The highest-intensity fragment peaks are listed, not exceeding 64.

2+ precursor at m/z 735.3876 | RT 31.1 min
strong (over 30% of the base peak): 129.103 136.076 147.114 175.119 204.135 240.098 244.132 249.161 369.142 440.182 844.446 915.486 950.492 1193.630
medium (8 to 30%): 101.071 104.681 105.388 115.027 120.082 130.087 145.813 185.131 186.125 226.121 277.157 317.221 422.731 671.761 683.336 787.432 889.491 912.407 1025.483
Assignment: YIDKYDNIQIGK
Probability correct: 0.99
Mods: none
Molecular formula: C67H104N16O21
Calculated mass: 1468.7562 Da
Mass error: +3.0 ppm
Explained intensity: 57%
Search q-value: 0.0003
Precursor neutral mass: 1468.761 Da
Ion assignments: y1 (147.114) | y2 (204.135) | y3 (317.221) | y7 (787.432) | y8 (950.492) | y10 (1193.630) | b2 (277.157) | b5 (683.336) | b7 (912.407) | b8 (1025.483) | y1-H2O (129.103) | y1-NH3 (130.087) | y2-H2O (186.125) | a2 (249.161) | DK internal (244.132) | imm Q (101.071) | imm Y (136.076)

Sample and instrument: Organism(s): Saccharomyces cerevisiae. Experimental condition: material: mitochondria; genotype: fmp40 deletion; method: Orbitrap Exploris 480, DDA positive mode. The digestion used trypsin. Which fragmentation method? HCD.